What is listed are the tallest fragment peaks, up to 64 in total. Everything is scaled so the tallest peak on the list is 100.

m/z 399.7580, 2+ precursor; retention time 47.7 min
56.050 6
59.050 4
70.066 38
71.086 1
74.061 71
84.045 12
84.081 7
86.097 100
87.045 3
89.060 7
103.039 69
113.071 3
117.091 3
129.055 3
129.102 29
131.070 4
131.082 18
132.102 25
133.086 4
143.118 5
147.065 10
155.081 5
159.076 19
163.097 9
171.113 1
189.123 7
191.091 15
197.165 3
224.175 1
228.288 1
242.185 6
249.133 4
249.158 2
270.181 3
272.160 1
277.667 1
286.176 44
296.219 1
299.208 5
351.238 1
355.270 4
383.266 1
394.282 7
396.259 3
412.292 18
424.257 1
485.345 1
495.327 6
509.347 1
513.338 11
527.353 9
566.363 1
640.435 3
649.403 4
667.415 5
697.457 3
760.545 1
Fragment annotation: 86.097 L/I immonium; 74.061 a1; 286.176 y3; 70.066 P immonium; 132.102 y1; 159.076 b2; 131.082 a2; 412.292 int. GIKL; 513.338 b5; 527.353 y5; 84.081 K-NH3 immonium; 189.123 y2; 242.185 int. IK; 495.327 b5-H2O; 667.415 b7; 155.081 int. PG; 299.208 int. GIK; 355.270 int. IKL; 649.403 b7-H2O; 640.435 y6; 697.457 y7; 396.259 int. KLPG; 272.160 b3; 485.345 a5; 171.113 y2-H2O
Best match: TGIKLPGL (confident, 99%)
Mods: none | Molecular formula: C37H67N9O10 | Calculated monoisotopic mass: 797.5011 Da | Mass error: +0.4 ppm | Bond coverage: 6 of 7 | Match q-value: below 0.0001 | Protein match: Beta-barrel assembly machine (BAM) protein BamF (bamF, A0A0H3C6G4) | Protein positions: 182-189 | Taxon: Caulobacter vibrioides | Order not shown by the fragments: K4-L5

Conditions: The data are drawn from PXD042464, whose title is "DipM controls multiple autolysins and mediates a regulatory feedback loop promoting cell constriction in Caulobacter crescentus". Source species: Caulobacter vibrioides. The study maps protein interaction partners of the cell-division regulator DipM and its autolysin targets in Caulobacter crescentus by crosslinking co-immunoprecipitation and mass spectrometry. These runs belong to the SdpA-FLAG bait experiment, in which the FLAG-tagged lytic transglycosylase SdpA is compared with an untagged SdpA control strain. Sample details: strain: NA1000 derivative; material: cells; extract: anti-FLAG co-immunoprecipitation after formaldehyde crosslinking. Proteins were subjected to digestion with trypsin. Spectra were recorded on Q Exactive Plus using HCD fragmentation.